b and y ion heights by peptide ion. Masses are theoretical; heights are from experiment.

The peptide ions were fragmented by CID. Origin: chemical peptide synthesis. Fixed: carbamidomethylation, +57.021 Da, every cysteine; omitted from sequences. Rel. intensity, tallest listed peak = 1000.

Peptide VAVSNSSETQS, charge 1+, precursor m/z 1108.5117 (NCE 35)
335.156 = 20 [y3+]
471.256 = 20 [b5+]
638.263 = 40 [y6+]
752.306 = 80 [y7+]
774.363 = 230 [b8+]
839.338 = 440 [y8+]
875.411 = 280 [b9+]
938.406 = 160 [y9+]
1003.469 = 1000 [b10+]

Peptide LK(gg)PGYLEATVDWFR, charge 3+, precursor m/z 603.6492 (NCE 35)
175.119 = 20 [y1+]
254.637 = 10 [y3++]
322.187 = 110 [y2+]
337.187 = 10 [b5++]
356.229 = 400 [b2+]
361.685 = 30 [y5++]
393.729 = 80 [b6++]
412.208 = 70 [y6++]
447.727 = 90 [y7++]
458.250 = 220 [b7++]
493.769 = 420 [b8++]
508.267 = 260 [y3+]
510.303 = 20 [b4+]
512.248 = 50 [y8++]
544.293 = 500 [b9++]
568.790 = 20 [y9++]
593.827 = 190 [b10++]
623.294 = 1000 [y4+]
651.340 = 310 [b11++]
673.367 = 130 [b5+]
722.362 = 390 [y5+]
727.359 = 80 [y12++]
744.380 = 140 [b12++]
786.451 = 140 [b6+]
817.914 = 220 [b13++]
823.410 = 320 [y6+]
894.447 = 100 [y7+]
915.493 = 120 [b7+]
986.531 = 50 [b8+]
1023.489 = 30 [y8+]

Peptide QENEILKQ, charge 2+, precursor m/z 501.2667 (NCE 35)
147.076 = 151 [y1+]
258.108 = 182 [b2+]
275.171 = 1000 [y2+]
315.695 = 30 [y5++]
372.151 = 455 [b3+]
388.255 = 818 [y3+]
428.232 = 121 [b7++]
437.237 = 61 [y7++]
614.278 = 151 [b5+]
630.382 = 61 [y5+]
727.362 = 273 [b6+]
744.425 = 333 [y6+]
855.457 = 364 [b7+]
873.468 = 30 [y7+]

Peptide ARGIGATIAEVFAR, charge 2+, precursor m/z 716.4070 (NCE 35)
228.146 = 80 [b2+]
246.156 = 30 [y2+]
285.167 = 30 [b3+]
314.182 = 10 [b7++]
370.724 = 50 [b8++]
393.224 = 80 [y3+]
398.251 = 20 [b4+]
403.232 = 20 [y7++]
406.243 = 30 [b9++]
453.756 = 10 [y8++]
455.272 = 40 [b5+]
470.764 = 60 [b10++]
489.274 = 10 [y9++]
492.293 = 730 [y4+]
520.298 = 40 [b11++]
526.310 = 60 [b6+]
574.327 = 50 [y11++]
593.833 = 40 [b12++]
602.838 = 40 [y12++]
621.336 = 170 [y5+]
627.357 = 120 [b7+]
629.351 = 50 [b13++]
680.888 = 120 [y13++]
692.373 = 320 [y6+]
740.441 = 120 [b8+]
805.457 = 210 [y7+]
811.478 = 170 [b9+]
906.504 = 370 [y8+]
940.521 = 1000 [b10+]
977.541 = 200 [y9+]
1034.563 = 590 [y10+]
1039.589 = 340 [b11+]
1147.647 = 120 [y11+]
1186.658 = 170 [b12+]
1204.668 = 670 [y12+]
1257.695 = 320 [b13+]

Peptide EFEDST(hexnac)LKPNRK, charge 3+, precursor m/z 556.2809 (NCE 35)
257.658 = 57 [y4++]
277.118 = 114 [b2+]
378.248 = 29 [y6++]
406.161 = 29 [b3+]
514.310 = 229 [y4+]
521.188 = 114 [b4+]
530.311 = 171 [y7++]
573.828 = 429 [y8++]
631.341 = 657 [y9++]
695.862 = 1000 [y10++]
760.865 = 86 [b11++]

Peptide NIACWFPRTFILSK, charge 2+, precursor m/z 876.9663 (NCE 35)
299.171 = 67 [b3+]
347.229 = 200 [y3+]
460.313 = 67 [y4+]
554.829 = 67 [y9++]
607.381 = 67 [y5+]
645.281 = 200 [b5+]
647.313 = 133 [b10++]
703.856 = 133 [b11++]
708.429 = 67 [y6+]
727.884 = 733 [y11++]
760.398 = 200 [b12++]
763.403 = 1000 [y12++]
792.350 = 400 [b6+]
803.914 = 133 [b13++]
819.945 = 133 [y13++]
864.530 = 133 [y7+]
961.583 = 867 [y8+]
1045.504 = 67 [b8+]
1108.651 = 467 [y9+]
1293.620 = 200 [b10+]
1294.731 = 400 [y10+]
1406.704 = 333 [b11+]
1454.761 = 133 [y11+]
1519.788 = 400 [b12+]
1525.798 = 133 [y12+]
1606.820 = 133 [b13+]